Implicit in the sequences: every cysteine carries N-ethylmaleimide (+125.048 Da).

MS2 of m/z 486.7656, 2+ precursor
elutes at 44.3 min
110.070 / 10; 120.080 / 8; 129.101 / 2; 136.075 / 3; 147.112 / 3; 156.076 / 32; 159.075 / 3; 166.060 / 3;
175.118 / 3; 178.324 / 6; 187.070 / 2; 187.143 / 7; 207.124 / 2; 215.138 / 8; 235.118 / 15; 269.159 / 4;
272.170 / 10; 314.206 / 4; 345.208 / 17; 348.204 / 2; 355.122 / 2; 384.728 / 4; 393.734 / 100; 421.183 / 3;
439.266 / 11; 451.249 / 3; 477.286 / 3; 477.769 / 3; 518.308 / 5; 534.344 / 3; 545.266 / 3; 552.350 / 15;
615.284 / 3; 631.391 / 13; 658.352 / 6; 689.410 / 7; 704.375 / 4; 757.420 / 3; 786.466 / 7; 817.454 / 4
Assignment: ADPHIGLLH
Estimated probability: 0.99
Formula: C44H69N13O12
Theoretical neutral mass: 971.5189 Da
Mass error: -2.3 ppm
Backbone bonds with an ion: 7 of 8
Observed mass: 971.517 Da
Cleavage: one end was not made by the enzyme
Ions assigned: 393.734: y7^2 | 156.076: y1 | 345.208: y6^2 | 235.118: int PH | 552.350: y5 | 631.391: int PHIGLL | 439.266: y4 | 110.070: imm. H | 689.410: y6 | 786.466: y7 | 518.308: int PHIGL | 269.159: y2 | 817.454: b8 | 704.375: b7 | 421.183: b4 | 451.249: y8^2 | 477.769: prec-18^2 | 159.075: a2 | 187.070: b2 | 348.204: int PHI | 207.124: int PH-28

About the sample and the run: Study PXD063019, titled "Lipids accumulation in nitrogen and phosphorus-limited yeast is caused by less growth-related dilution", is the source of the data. The study's record names Yarrowia lipolytica and Rhodotorula toruloides. Cryomilled cells lysed in SDS, reduced, NEM-alkylated, methanol-chloroform precipitated, UPS2 spiked, LysC/trypsin digested, medium-pH reverse-phase fractionated into 24 fractions; label-free DDA on nLC-1200 with Orbitrap Fusion Lumos, 90-min gradient. Sample details: strain: IFO0880; material: cells; method: label-free data-dependent acquisition, Orbitrap Fusion Lumos. Cleaved with trypsin. Fragmentation: HCD.